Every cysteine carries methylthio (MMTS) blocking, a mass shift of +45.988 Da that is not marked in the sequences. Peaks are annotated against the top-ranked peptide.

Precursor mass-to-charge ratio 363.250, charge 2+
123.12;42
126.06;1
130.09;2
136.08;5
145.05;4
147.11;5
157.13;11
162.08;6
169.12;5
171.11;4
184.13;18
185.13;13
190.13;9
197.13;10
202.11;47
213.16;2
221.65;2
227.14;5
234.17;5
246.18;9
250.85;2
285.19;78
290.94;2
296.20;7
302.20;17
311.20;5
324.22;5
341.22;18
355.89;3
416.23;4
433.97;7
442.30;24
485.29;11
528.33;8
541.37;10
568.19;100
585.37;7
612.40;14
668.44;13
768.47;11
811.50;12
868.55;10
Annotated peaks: 147.11 is y1 +K, 246.18 is y2 +V, 442.30 is y4 +PV, 221.65 is y4++, 541.37 is y5 +V, 185.13 is b2 +LA, 157.13 is a2
Candidates, best first:
#1 LAVPVVK | 80%
Observed mass: 724.485 Da

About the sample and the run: Sample: Arabidopsis thaliana. Anti-GFP magnetic bead co-IP from GFP-NHP2 or Col-0 tissue; in-solution trypsin digestion (TCEP, MMTS); Evosep One 88 min gradient on C18 column; Orbitrap Exploris 480, positive mode DDA, HCD. The protease used was trypsin. Spectra from Orbitrap Exploris 480.